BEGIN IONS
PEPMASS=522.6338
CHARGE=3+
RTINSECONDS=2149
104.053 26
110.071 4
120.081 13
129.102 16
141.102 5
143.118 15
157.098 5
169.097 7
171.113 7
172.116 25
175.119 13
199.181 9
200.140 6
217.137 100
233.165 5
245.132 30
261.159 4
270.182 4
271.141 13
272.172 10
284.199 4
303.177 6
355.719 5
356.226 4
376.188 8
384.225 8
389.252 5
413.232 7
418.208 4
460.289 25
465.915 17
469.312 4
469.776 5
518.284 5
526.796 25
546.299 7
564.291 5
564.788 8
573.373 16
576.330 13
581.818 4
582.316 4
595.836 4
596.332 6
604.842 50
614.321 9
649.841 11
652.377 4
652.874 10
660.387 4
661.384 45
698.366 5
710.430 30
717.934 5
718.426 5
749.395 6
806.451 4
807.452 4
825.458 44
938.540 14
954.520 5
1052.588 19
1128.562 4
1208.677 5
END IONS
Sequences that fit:
  MLLGVNIDHIATLR (confidence 99%)
Mods: none; Chemical formula: C69H120N20O19S; Backbone bonds with an ion: 11 of 13; From protein: Pyridoxine 5'-phosphate synthase (pdxJ, B2URE7); Position in protein: 1-14; Measured neutral mass: 1564.880 Da
Fragment assignments: 217.137 [a2], 604.842 [y11++], 661.384 [y12++], 825.458 [y7], 245.132 [b2], 710.430 [y6], 104.053 [M immonium], 526.796 [y9++], 460.289 [y4], 1052.588 [y9], 129.102 [int GV-CO], 573.373 [y5], 143.118 [int LG-CO], 938.540 [y8], 175.119 [y1], 576.330 [y10++], 271.141 [int GVN], 652.874 [y12-NH3++], 384.225 [int LGVN], 171.113 [int LG], 413.232 [y7++], 596.332 [y11-NH3++], 1208.677 [y11], 389.252 [y3], 157.098 [int GV], 518.284 [y9-NH3++], 355.719 [y6++], 469.776 [y8++], 807.452 [y7-H2O], 110.071 [H immonium], 652.377 [y12-H2O++], 284.199 [int LLG], 270.182 [int LGV], 595.836 [y11-H2O++]

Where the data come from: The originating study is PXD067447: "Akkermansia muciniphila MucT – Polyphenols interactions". The biological material was derived from Akkermansia muciniphila ATCC BAA-835. Sample conditions: strain: MucT (ATCC BAA-835); material: cells; medium: basal medium; treatment: vehicle control; time: 12 h. The digesting enzyme was trypsin. Spectra from Orbitrap Exploris 480, fragmentation method HCD.